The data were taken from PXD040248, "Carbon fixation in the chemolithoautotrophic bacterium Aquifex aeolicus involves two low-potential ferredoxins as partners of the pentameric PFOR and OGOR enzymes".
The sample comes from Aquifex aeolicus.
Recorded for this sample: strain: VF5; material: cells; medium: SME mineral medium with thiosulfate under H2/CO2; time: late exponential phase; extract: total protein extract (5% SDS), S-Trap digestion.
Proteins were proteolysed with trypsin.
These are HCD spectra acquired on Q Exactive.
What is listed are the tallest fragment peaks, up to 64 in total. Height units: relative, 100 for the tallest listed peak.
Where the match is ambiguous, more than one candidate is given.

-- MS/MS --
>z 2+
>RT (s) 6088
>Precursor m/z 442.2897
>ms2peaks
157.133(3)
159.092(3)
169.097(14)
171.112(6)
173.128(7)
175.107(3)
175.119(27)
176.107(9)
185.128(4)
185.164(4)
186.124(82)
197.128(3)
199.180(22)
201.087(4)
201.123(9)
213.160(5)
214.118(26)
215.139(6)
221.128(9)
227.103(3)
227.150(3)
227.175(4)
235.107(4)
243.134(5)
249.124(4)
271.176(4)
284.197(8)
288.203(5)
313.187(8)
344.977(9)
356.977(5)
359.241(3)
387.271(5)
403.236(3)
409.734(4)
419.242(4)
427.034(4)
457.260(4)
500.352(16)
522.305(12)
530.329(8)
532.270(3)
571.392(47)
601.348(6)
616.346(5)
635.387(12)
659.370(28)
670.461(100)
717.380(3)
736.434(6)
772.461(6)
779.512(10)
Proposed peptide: NVVALVLR 0.99
PTMs: none; Chemical formula: C40H74N12O10; Calculated mass: 882.5651 Da; Mass error: -0.3 ppm; Share of listed intensity explained: 59%; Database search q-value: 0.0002; Species: Aquifex aeolicus; Precursor neutral mass: 882.565 Da
Labelled peaks:
ion	m/z
y1	175.119
y2	288.203
y3	387.271
y4	500.352
y5	571.392
y6	670.461
b2	214.118
b3	313.187
y2-17	271.176
a2	186.124
int(AL-28)	157.133
int(VA)	171.112
int(AL)	185.128
int(LV-28)	185.164
int(LV)	213.160
int(VAL)	284.197